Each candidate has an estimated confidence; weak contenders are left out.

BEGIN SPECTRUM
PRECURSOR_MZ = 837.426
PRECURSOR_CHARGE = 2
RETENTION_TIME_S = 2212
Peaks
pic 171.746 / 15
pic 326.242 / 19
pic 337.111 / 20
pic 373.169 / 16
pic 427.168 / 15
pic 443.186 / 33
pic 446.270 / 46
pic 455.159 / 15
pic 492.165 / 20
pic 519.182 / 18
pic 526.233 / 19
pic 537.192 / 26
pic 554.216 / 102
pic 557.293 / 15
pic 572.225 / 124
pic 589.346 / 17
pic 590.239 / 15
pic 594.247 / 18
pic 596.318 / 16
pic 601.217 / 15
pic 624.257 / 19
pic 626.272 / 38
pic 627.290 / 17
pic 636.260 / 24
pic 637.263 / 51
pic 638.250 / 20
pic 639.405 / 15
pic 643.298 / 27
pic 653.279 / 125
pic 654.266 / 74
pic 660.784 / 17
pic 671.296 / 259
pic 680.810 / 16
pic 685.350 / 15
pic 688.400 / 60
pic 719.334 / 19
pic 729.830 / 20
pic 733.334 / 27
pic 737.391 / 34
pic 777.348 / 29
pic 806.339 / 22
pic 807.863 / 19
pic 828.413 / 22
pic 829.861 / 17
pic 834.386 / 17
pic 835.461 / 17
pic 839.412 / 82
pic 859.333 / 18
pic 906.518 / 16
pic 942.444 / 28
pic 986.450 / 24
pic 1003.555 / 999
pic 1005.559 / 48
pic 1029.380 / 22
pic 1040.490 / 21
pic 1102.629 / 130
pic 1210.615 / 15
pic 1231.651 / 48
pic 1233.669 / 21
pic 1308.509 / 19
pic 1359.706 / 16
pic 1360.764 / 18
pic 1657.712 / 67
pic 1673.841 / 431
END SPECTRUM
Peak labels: b4+ (443.186), y4+ (446.270), b5-H2O+ (554.216), y5-H2O+ (557.293), b5+ (572.225), a6+ (643.298), b6-H2O+ (653.279), b6-NH3+ (654.266), b6+ (671.296), y6+ (688.400), y13++ (737.391), parent-H2O++ (828.413), y7+ (835.461), y8+ (906.518), b9+ (986.450), y9+ (1003.555), y10+ (1102.629), y11+ (1231.651), y12+ (1359.706), parent+ (1673.841)
Best candidate: EANQEVPAFLESIAR
Reliability: almost certain
Close rivals: none in contention
Matched intensity: 72%; Backbone bonds with an ion: 9 of 14; Source protein: ATP-dependent RNA helicase DED1 (PDIGIT_LOCUS14966, A0A9W4XX18)

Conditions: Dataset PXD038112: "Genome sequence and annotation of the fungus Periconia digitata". organism=Periconia digitata. Experimental condition: strain: Y3 (CNCM I-4278); material: mycelium. Protein digestion was performed with trypsin. MS instrument: timsTOF Pro.